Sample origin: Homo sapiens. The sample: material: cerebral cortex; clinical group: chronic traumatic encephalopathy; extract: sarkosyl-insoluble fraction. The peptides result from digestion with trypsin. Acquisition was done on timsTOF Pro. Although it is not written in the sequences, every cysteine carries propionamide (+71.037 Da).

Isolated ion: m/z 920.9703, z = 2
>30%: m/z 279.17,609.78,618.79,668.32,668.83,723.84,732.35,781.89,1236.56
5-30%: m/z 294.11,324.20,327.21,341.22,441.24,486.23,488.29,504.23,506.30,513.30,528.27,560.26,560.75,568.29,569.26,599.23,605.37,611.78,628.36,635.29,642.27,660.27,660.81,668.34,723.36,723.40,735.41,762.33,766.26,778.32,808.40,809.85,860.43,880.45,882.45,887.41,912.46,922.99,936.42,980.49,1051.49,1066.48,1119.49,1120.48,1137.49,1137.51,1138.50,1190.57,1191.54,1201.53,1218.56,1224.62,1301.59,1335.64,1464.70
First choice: NLGNSCYLNSVVQVLF
Conf.: 90%
Molecular formula: C82H129N21O25S | Calculated mass: 1839.9189 Da | Mass error: +3.9 ppm | Backbone bonds with an ion: 7 of 15 | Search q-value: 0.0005 | From protein: Ubiquitin carboxyl-terminal hydrolase 5 (USP5, P45974) | Location: 330-345 | Taxon: Homo sapiens | Measured neutral mass: 1839.926 Da | Peptide ends: one end was not made by the enzyme | Order not shown by the fragments: N1-S5, Y7-L8, N9-S10, Q13-V14, L15-F16
Matched peaks:
y2 279.17
b5 486.23
y4-H2O 488.29
y4 506.30
y5 605.37
b6-H2O 642.27
b6 660.27
precursor-NH3++ 912.46
b8 936.42
b10-H2O 1119.49
b10-NH3 1120.48
b10 1137.49
b10 M+1 1138.50
b11-H2O 1218.56
b11 1236.56
b12 1335.64